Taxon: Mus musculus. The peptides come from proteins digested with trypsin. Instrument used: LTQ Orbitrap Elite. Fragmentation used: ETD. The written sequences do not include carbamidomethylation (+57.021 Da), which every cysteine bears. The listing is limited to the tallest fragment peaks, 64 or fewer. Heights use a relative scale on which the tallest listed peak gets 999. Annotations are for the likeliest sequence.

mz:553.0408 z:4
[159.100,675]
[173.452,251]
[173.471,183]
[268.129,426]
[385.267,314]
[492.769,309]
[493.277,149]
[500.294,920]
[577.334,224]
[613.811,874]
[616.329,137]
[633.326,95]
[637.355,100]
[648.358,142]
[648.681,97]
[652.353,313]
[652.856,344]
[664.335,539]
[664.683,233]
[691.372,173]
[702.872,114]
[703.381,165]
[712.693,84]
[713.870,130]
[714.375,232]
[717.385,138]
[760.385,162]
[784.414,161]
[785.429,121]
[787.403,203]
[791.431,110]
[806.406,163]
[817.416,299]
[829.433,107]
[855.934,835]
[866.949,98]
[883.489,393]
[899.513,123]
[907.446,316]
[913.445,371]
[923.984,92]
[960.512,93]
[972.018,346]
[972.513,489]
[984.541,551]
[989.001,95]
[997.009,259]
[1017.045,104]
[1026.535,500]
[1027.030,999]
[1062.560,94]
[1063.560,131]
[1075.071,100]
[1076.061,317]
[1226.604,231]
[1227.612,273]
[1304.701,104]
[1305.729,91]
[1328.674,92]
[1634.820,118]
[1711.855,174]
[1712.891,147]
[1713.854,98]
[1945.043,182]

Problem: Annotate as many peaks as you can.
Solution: y7 at 899.513, z1 at 159.100, z3 at 385.267, z4 at 500.294, z5 at 637.355, z6 at 784.414, z7 at 883.489, z8 at 984.541, z8²⁺ at 492.769, z10²⁺ at 652.353, z11²⁺ at 702.872, z12²⁺ at 760.385, z13²⁺ at 817.416, z14²⁺ at 866.949, z16²⁺ at 972.018, z16³⁺ at 648.358, c2 at 268.129, c5 at 577.334, c6 at 691.372, c7 at 806.406, c8 at 907.446, c9 at 1063.560, c10 at 1226.604, c10²⁺ at 613.811, c11²⁺ at 664.335, c12²⁺ at 713.870, c13²⁺ at 787.403, c14²⁺ at 855.934, c15²⁺ at 913.445, c17²⁺ at 1026.535, z6+H at 785.429, z13+H at 1634.820, z10²⁺ isotope at 652.856, z16²⁺ isotope at 972.513, c17²⁺ isotope at 1027.030, c10 isotope at 1227.612

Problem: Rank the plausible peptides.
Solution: YSIPVNDTRYTVFHDLIR
Confidence: almost certain, 99%
Alternatives: n/a

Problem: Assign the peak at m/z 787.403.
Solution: m/z 787.403, ion c13²⁺, the first 13 residues (YSIPVNDTRYTVF), charge 2+.

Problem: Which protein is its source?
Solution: Cyclin-G-associated kinase (Gak, Q99KY4), residues 276 to 293.

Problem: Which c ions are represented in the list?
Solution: c2, c5, c6, c7, c8, c9, c10, c11, c12, c13, c14, c15 and c17.